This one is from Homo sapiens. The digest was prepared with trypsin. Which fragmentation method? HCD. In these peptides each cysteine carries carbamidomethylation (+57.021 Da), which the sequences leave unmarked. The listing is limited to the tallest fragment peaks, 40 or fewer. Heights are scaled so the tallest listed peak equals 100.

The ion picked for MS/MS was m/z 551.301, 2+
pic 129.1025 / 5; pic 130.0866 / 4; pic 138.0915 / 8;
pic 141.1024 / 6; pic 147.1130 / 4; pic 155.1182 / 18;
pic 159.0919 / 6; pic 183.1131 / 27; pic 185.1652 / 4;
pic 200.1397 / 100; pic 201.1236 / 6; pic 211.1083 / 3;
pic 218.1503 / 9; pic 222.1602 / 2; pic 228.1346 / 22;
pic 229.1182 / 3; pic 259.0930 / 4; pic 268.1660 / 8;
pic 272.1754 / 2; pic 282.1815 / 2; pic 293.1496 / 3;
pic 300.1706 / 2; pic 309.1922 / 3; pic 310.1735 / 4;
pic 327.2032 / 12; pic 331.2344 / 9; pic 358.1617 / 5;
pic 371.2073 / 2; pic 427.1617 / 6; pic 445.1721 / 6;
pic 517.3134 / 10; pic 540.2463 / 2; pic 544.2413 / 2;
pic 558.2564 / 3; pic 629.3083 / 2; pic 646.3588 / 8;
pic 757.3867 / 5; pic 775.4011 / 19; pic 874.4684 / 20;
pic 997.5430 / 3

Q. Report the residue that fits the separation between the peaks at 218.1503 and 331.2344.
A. A gap of 113.0841 fits leucine or isoleucine (L/I), residue mass 113.0841.

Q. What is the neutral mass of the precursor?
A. 1100.587 Da, found by subtracting 1.00728 from the m/z and multiplying the difference by 2.

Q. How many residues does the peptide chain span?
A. It contains 9 residues.

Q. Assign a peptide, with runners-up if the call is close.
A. NLVQ[Deamidated]EWLAK
P(correct): 0.99
Other candidates: none found

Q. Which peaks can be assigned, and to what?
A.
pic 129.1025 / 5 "y1-H2O"; pic 130.0866 / 4 "y1-NH3"; pic 138.0915 / 8 "?";
pic 141.1024 / 6 "?"; pic 147.1130 / 4 "y1"; pic 155.1182 / 18 "?";
pic 159.0919 / 6 "W immonium"; pic 183.1131 / 27 "?"; pic 185.1652 / 4 "?";
pic 200.1397 / 100 "a2"; pic 201.1236 / 6 "y2-NH3"; pic 211.1083 / 3 "b2-NH3";
pic 218.1503 / 9 "y2"; pic 222.1602 / 2 "?"; pic 228.1346 / 22 "b2";
pic 229.1182 / 3 "internal VQ[Deamidated]"; pic 259.0930 / 4 "internal Q[Deamidated]E"; pic 268.1660 / 8 "?";
pic 272.1754 / 2 "internal WL-CO"; pic 282.1815 / 2 "?"; pic 293.1496 / 3 "?";
pic 300.1706 / 2 "internal WL"; pic 309.1922 / 3 "b3-H2O"; pic 310.1735 / 4 "b3-NH3";
pic 327.2032 / 12 "b3"; pic 331.2344 / 9 "y3"; pic 358.1617 / 5 "internal VQ[Deamidated]E";
pic 371.2073 / 2 "internal WLA"; pic 427.1617 / 6 "internal Q[Deamidated]EW-H2O"; pic 445.1721 / 6 "internal Q[Deamidated]EW";
pic 517.3134 / 10 "y4"; pic 540.2463 / 2 "?"; pic 544.2413 / 2 "internal VQ[Deamidated]EW";
pic 558.2564 / 3 "internal Q[Deamidated]EWL"; pic 629.3083 / 2 "?"; pic 646.3588 / 8 "y5";
pic 757.3867 / 5 "y6-H2O"; pic 775.4011 / 19 "y6"; pic 874.4684 / 20 "y7";
pic 997.5430 / 3 "?"

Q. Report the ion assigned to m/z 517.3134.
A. m/z 517.3134 represents y4, namely the last 4 residues (WLAK), charge 1+.